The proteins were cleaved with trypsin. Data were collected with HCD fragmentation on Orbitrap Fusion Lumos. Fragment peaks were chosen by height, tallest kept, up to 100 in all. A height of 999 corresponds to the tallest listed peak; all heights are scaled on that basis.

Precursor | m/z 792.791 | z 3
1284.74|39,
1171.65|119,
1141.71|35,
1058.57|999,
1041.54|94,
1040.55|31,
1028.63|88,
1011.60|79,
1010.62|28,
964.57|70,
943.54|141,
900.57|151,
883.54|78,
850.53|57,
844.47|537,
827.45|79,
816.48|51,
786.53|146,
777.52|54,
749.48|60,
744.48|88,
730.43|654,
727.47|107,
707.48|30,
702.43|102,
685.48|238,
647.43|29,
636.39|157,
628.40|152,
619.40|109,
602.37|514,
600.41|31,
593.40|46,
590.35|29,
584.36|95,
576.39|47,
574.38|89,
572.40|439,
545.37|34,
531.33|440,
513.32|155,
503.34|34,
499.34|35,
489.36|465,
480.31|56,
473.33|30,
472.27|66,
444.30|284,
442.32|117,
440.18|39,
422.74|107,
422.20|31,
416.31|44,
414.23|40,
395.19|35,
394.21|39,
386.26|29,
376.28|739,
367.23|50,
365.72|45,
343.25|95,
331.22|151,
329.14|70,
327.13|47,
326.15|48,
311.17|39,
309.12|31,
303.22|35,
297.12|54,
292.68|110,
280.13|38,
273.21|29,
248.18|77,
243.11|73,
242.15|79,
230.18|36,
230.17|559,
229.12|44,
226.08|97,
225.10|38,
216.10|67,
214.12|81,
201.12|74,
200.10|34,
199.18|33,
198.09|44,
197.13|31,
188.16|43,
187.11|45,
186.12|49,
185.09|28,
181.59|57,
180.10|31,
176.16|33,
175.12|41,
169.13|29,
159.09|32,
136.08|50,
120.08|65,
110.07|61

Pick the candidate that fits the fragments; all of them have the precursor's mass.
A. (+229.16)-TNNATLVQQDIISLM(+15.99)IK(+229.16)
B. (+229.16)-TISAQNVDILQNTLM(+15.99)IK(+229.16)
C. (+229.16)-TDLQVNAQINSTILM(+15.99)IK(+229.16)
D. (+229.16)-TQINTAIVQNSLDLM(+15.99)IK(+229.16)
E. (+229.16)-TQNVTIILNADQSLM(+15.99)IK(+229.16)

B, peptide (+229.16)-TISAQNVDILQNTLM(+15.99)IK(+229.16).

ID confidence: 0.99
Fragment annotation: 376.28 = y1, 489.36 = y2, 636.39 = y3, 749.48 = y4, 850.53 = y5, 964.57 = y6, 331.22 = b1, 444.30 = b2, 531.33 = b3, 602.37 = b4, 730.43 = b5, 844.47 = b6, 943.54 = b7, 1058.57 = b8, 1171.65 = b9, 1284.74 = b10, 572.40 = y3-CH4SO, 685.48 = y4-CH4SO, 786.53 = y5-CH4SO, 900.57 = y6-CH4SO, 1028.63 = y7-CH4SO, 1141.71 = y8-CH4SO, 513.32 = b3-H2O, 584.36 = b4-H2O, 827.45 = b6-NH3, 1040.55 = b8-H2O, 1041.54 = b8-NH3, 303.22 = a1, 416.31 = a2, 503.34 = a3, 574.38 = a4, 702.43 = a5, 816.48 = a6, 186.12 = internal NV-CO, 198.09 = internal NT-H2O, 200.10 = internal AQ, 201.12 = internal IS, 214.12 = internal NV, 216.10 = internal NT, 229.12 = internal DI, 242.15 = internal LQ, 243.11 = internal QN, 329.14 = internal NVD, 230.17 = intact tag